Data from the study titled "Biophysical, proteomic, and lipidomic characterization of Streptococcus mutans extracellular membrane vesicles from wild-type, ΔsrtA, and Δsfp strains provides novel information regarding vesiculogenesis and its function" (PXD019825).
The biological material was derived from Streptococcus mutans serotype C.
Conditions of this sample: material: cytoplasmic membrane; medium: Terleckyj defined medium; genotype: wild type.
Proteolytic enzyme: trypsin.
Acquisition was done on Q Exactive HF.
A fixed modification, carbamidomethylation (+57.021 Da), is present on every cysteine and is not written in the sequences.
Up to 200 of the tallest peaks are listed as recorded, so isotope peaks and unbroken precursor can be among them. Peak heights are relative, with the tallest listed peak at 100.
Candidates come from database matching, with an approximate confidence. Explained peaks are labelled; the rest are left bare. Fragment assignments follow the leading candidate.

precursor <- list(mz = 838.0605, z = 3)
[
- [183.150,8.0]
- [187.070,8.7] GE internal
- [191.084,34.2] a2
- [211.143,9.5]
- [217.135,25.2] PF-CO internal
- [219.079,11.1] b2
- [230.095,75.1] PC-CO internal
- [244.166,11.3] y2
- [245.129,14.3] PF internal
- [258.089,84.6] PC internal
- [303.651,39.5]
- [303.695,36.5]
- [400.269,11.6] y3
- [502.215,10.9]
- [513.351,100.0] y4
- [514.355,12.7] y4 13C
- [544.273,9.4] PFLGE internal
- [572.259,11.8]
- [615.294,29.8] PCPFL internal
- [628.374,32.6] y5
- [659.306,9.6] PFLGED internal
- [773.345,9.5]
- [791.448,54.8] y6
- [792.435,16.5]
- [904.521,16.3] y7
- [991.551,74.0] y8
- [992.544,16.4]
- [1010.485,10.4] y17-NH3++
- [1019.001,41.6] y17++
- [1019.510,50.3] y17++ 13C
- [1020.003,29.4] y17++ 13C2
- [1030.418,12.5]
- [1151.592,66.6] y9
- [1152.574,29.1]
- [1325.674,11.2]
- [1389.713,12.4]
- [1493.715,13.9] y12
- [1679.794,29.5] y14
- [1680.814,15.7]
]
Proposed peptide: SMPCPFLGEDNLCSIYDIRPK
Assignment confidence: 0.99
PTMs: only the fixed ones
Elemental formula: C109H170N28O34S3
Calculated mass: 2511.1596 Da
Intensity explained: 78%
Bond coverage: 12 of 20
Neutral mass: 2511.160 Da
Order taken from the database: S1-M2, P3-C4, P5-L7, G8-E9, D10-L12, P20-K21